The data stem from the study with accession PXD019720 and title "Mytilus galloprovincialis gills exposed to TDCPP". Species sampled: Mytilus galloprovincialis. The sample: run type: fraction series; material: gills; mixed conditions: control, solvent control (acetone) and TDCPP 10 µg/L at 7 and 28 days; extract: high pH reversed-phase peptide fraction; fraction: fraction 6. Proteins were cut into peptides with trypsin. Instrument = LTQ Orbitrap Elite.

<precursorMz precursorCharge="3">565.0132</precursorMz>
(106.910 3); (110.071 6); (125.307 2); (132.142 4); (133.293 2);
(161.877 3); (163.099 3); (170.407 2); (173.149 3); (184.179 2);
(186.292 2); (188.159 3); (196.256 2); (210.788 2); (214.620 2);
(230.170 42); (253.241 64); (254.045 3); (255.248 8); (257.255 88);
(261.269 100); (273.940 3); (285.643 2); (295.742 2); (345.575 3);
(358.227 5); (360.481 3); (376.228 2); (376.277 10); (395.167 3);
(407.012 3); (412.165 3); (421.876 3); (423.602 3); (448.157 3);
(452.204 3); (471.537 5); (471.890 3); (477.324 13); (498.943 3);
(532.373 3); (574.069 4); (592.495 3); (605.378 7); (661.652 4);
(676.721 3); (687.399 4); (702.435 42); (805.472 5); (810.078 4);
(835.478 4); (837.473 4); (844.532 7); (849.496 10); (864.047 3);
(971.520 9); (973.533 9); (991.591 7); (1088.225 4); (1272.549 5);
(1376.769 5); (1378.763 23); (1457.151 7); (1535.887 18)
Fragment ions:
y1 376.277
y2 477.324
y3 605.378
y4 702.435
y5 849.496
b1 358.227
b3 844.532
b4 991.591
whole tag 230.170
Assignment: (tmt)-QK(tmt)EFPQTK(tmt), probability 0.99
Elemental formula: C69[13C]12H132N15[15N]3O20 | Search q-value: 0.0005 | Species: Mytilus galloprovincialis | Order not fixed by the main ion series: K2-E3